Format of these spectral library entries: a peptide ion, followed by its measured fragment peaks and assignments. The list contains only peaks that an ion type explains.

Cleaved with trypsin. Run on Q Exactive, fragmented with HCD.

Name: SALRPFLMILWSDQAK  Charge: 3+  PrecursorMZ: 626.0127
129.102	33	y1-H2O
130.086	19	y1-NH3
147.113	25	y1
159.092	100	imm(W)
200.103	10	int(QA)
201.124	15	y2-NH3
218.150	27	y2
244.093	17	int(DQ)
245.130	28	int(PF)
272.176	14	int(LW-CO)
274.119	10	int(WS)
300.171	17	int(LW)
328.198	18	y3-H2O
329.182	42	y3-NH3
331.125	18	int(SDQ)
346.209	21	y3
358.214	11	int(PFL)
389.146	9	int(WSD)
402.163	18	int(SDQA)
428.262	27	b4
458.758	17	b8^2
461.234	23	y4
530.259	11	y5-H2O
548.268	90	y5
672.383	23	b6
734.347	88	y6
757.473	25	a7
785.468	67	b7
847.430	38	y7
888.512	33	a8
916.509	87	b8
1001.599	30	a9
1029.591	29	b9
1142.683	12	b10
How sure: 99%